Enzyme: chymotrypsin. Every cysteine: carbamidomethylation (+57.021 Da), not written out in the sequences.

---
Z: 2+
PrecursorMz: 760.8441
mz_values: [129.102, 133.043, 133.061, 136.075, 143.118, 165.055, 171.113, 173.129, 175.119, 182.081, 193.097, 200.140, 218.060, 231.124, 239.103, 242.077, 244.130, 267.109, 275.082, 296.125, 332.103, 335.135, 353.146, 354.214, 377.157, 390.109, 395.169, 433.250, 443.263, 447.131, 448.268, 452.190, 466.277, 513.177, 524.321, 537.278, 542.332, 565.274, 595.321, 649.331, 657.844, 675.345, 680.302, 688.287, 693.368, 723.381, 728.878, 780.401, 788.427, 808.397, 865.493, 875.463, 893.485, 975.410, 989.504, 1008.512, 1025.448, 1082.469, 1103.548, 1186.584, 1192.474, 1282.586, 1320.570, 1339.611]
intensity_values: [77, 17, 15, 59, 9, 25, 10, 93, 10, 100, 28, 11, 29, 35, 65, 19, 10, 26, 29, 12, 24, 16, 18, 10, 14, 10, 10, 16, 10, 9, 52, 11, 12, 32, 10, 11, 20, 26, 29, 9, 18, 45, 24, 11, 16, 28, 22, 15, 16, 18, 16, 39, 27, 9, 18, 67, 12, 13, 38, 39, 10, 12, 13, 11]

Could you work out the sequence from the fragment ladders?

The uncharged mass of the precursor at m/z 760.8441 (2+) is 1519.674 Da.

y ladder as read from the C-terminus, with water plus a proton (19.018) as the base:
y1 182.081: +163.063 = Y
y2 239.103: +57.022 = G
y3 296.125: +57.022 = G
y4 353.146: +57.021 = G
y5 513.177: +160.031 = C(+57.02)
y(n) 1192.474: +679.297 = a gap, not read here
y(n) 1320.570: +128.096 = K
MH+ exceeds the last y ion by 200.11, corresponding to a gap, perhaps L/I + S, or T + V

Series: b; read from: N-terminus; start: a proton (1.007):
b(n) 466.277: +465.270 = a gap, not read here
b(n) 595.321: +129.044 = E
b(n) 723.381: +128.060 = Q
b(n) 780.401: +57.020 = G
b(n) 893.485: +113.084 = L/I
b(n) 1008.512: +115.027 = D
b(n) 1282.586: +274.074 = a gap, perhaps C(+57.02) + N
b(n) 1339.611: +57.025 = G
Subtract the last b ion from the whole peptide (MH+, less water): 163.06 = Y

From b 466.277, y 1192.474 and the neutral mass: 137.06 = H

These singly charged ions give only part of the sequence: [gap 200.11]KHEQGLDCGGGY. L stands for leucine or isoleucine, which have the same mass.

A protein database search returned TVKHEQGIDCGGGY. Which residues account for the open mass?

Gap 200.11 -> TV (200.116)
Calculated mass 1519.673 Da; observed 1519.674 Da.

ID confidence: secure
Ion assignments: 133.043 = Imm-C(cam); 136.075 = Imm-Y; 143.118 = int GI-28; 171.113 = int GI; 173.129 = a2; 182.081 = y1; 218.060 = int CG; 239.103 = y2; 267.109 = int HE; 275.082 = int CGG; 296.125 = y3; 332.103 = int CGGG; 335.135 = y4-18; 353.146 = y4; 377.157 = int HEQ-18; 390.109 = int DCGG; 395.169 = int HEQ; 448.268 = b4-18; 452.190 = int HEQG; 466.277 = b4; 513.177 = y5; 595.321 = b5; 723.381 = b6; 780.401 = b7; 865.493 = a8; 893.485 = b8; 1008.512 = b9; 1192.474 = y11; 1282.586 = b12; 1320.570 = y12; 1339.611 = b13